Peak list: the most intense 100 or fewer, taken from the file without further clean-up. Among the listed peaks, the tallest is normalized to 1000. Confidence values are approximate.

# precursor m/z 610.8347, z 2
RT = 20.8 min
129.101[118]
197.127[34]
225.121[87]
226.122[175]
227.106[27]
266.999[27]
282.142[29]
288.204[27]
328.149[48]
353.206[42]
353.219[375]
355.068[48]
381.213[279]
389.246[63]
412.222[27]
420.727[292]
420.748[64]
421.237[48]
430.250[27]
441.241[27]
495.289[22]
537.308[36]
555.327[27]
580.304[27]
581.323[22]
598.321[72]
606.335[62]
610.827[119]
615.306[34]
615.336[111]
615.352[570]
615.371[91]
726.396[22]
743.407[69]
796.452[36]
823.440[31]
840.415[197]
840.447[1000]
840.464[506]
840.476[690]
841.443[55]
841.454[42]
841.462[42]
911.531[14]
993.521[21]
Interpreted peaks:
- 288.204: y2 +LR
- 389.246: y3 +T
- 615.352: y5 +PE
- 743.407: y6 +Q
- 840.464: y7 +P
- 420.727: y7++
- 555.327: y10++ +LGV
- 225.121: b2 +(pyro)-QL
- 282.142: b3 +G
- 381.213: b4 +V
- 606.335: b6 +PQ
- 598.321: y5-NH3
- 823.440: y7-NH3
- 412.222: y7-NH3++
- 197.127: a2
- 353.219: a4
- 328.149: internal PET
Call: (pyro)-QLGVPQPETLR 0.99
PTMs: cyclisation to pyroglutamate on the N-terminus; Molecular formula: C54H89N15O17; Monoisotopic mass: 1219.6561 Da; Backbone bonds with an ion: 8 of 10; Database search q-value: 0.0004; Residues the ladder does not order: P7-E8, L10-R11

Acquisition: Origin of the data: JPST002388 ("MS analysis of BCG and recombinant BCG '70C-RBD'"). Recorded for this sample: organism: Mycobacterium bovis BCG; medium: Sauton medium; extract: SDS-PAGE gel band, in-gel trypsin digest. The digesting enzyme was trypsin. These spectra were measured on TripleTOF 5600.